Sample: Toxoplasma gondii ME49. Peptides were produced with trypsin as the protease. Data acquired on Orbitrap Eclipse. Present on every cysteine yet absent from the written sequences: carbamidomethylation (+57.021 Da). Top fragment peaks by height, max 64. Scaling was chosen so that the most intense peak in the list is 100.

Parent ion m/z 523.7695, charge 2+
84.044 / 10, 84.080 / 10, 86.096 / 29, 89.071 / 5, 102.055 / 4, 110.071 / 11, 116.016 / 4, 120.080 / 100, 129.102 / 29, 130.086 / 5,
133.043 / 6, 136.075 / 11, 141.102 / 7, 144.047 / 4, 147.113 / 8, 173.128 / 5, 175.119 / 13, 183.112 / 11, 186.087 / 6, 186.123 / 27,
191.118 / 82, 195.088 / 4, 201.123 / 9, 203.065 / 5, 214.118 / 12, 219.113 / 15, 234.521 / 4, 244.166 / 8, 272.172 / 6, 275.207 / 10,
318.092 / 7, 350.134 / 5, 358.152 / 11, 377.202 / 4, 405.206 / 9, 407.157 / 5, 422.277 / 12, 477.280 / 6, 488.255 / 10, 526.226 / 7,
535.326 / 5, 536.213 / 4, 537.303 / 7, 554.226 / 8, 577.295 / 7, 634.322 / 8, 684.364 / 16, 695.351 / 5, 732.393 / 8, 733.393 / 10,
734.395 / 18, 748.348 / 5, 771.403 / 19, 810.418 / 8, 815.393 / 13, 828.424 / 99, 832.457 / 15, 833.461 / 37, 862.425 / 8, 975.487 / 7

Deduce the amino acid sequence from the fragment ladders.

Precursor m/z 523.7695 at 2+ works out to 1045.524 Da neutral mass.

y ladder as read from the C-terminus, with water plus a proton (19.018) as the base:
y1 147.113: +128.095 = K
y2 275.207: +128.094 = K
y3 422.277: +147.070 = F
y4 537.303: +115.026 = D
y6 771.403: +234.100 = tentatively A + Y, or F + S, or H + P, order unknown
y7 828.424: +57.021 = G
y8 975.487: +147.063 = F
Interval from the last y ion to the full peptide (MH+): 71.04 = A

Result: AFG<234.100>DFKK, incomplete where a mass is shown.

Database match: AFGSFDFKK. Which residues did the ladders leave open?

Gap 234.100 -> SF (234.100)
The whole peptide comes to 1045.523 Da, against 1045.524 measured.

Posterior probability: 99%
Assigned peaks: 84.080 (imm K-NH3), 120.080 (imm F), 129.102 (y1-H2O), 130.086 (y1-NH3), 147.113 (y1), 191.118 (a2), 219.113 (b2), 275.207 (y2), 350.134 (internal SFD), 377.202 (y6-H2O²⁺), 407.157 (internal GSFD), 422.277 (y3), 488.255 (y8²⁺), 537.303 (y4), 771.403 (y6), 810.418 (y7-H2O), 828.424 (y7), 975.487 (y8)